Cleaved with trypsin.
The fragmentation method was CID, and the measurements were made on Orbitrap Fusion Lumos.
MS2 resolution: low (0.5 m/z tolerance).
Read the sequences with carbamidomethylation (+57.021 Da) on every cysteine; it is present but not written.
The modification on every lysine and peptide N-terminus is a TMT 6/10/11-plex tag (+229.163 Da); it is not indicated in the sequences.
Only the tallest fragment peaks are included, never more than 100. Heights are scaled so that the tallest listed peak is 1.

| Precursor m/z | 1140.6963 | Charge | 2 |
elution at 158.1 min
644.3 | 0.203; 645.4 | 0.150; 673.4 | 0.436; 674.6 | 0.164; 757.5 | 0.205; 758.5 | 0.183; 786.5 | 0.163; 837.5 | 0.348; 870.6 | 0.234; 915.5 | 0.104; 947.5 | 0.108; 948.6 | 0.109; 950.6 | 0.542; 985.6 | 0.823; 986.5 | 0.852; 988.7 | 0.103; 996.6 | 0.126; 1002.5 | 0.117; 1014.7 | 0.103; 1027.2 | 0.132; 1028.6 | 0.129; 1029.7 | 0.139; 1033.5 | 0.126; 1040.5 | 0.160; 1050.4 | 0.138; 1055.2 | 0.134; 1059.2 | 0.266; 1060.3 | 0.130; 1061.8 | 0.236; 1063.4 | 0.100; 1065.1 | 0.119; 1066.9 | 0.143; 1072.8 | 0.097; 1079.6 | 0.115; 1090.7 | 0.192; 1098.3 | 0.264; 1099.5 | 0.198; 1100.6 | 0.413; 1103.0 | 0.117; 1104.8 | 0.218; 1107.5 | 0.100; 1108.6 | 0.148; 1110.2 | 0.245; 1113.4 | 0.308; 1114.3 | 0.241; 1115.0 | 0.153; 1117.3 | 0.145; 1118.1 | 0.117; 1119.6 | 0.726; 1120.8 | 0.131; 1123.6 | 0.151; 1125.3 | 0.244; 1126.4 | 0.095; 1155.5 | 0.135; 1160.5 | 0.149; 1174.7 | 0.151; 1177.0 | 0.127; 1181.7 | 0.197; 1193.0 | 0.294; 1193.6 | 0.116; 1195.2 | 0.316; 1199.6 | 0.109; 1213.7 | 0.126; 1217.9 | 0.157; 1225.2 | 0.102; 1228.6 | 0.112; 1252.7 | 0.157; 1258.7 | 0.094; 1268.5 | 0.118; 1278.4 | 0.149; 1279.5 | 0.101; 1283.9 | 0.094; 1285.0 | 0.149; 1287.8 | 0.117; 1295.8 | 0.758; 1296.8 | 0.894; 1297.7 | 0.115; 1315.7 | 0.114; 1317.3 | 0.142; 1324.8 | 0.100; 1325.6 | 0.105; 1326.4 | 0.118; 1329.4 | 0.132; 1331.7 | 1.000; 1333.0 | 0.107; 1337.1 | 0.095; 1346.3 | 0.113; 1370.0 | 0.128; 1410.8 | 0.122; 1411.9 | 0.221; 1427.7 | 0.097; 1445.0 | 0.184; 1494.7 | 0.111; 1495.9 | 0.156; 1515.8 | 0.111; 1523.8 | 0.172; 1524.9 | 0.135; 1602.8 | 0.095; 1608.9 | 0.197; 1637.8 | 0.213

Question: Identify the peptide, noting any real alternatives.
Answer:
  LVSDIIDPVALEIPLSK (almost certain)

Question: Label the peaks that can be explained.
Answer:
644.3,b(4)
673.4,y(4)
674.6,y(4) isotope
757.5,b(5)
786.5,y(5)
870.6,b(6)
915.5,y(6)
985.6,b(7)
1028.6,y(7)
1181.7,b(9)
1252.7,b(10)
1295.8,y(10)
1410.8,y(11)
1523.8,y(12)
1524.9,y(12) isotope

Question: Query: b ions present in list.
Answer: b4, b5, b6, b7, b9 and b10.

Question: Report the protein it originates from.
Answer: Telomere-associated protein RIF1 (RIF1, Q5UIP0), residues 2399 to 2415.

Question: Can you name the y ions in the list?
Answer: y4, y5, y6, y7, y10, y11 and y12.

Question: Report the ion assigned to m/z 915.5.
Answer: The ion y(6) accounts for m/z 915.5: the last 6 residues (EIPLSK), charge 1+.